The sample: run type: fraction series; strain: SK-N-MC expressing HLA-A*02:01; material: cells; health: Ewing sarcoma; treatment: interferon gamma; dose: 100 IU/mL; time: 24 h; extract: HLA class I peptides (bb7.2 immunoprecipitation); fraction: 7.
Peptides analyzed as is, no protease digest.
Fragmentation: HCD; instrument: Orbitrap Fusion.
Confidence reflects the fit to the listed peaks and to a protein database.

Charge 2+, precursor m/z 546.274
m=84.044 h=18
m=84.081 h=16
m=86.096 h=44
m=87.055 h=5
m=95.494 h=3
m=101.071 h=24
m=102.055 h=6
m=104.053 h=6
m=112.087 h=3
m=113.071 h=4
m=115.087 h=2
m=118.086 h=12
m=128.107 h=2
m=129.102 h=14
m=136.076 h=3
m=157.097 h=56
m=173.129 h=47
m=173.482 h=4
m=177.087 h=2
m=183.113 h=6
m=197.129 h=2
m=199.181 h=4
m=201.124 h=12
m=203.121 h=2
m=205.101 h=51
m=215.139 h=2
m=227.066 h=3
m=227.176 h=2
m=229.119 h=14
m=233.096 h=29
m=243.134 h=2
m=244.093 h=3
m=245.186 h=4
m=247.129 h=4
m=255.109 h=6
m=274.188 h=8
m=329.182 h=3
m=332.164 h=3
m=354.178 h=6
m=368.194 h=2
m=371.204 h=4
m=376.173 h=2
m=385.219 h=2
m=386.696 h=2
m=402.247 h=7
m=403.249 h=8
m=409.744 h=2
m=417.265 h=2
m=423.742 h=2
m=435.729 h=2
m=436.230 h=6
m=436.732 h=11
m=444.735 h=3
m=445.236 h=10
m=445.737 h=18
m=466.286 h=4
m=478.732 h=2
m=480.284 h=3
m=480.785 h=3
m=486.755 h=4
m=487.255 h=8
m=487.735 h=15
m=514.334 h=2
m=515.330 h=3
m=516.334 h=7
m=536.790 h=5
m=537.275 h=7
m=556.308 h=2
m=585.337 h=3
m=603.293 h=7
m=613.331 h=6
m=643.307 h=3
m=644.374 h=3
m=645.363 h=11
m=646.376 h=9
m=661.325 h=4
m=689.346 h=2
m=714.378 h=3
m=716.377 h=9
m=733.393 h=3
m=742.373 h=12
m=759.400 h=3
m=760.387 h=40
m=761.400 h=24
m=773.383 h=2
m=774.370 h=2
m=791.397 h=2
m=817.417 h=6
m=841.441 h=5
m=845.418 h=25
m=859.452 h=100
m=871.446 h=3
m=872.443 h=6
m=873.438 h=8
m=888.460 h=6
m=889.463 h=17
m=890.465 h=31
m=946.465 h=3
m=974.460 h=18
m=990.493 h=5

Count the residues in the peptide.
Length: 9 residues.

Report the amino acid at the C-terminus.
That is valine (V).

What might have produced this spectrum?
TMVDRIEEV, 99%

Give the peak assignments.
ion	m/z
immonium E-H2O	84.044
immonium L/I	86.096
immonium E	102.055
immonium M	104.053
immonium R-NH3	112.087
y1	118.086
a2	205.101
int. IE-CO	215.139
y2-H2O	229.119
b2	233.096
int. IE	243.134
y2	247.129
b3	332.164
int. VDR	371.204
y3	376.173
int. DRI	385.219
b8-H2O 2+	478.732
b8 2+	487.735
prec-H2O 2+	537.275
b5	603.293
y5	645.363
b6	716.377
y6-H2O	742.373
y6	760.387
y7-H2O	841.441
b7	845.418
y7	859.452
a8	946.465
b8	974.460
y8	990.493

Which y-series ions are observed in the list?
y1, y2, y3, y5, y6, y7 and y8.

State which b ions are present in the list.
b2, b3, b5, b6, b7 and b8.

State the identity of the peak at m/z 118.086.
Assignment for m/z 118.086: y1, i.e. the last residue (V), charge 1+.

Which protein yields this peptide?
Lysine-specific demethylase 5A (KDM5A, P29375), residues 1153 to 1161.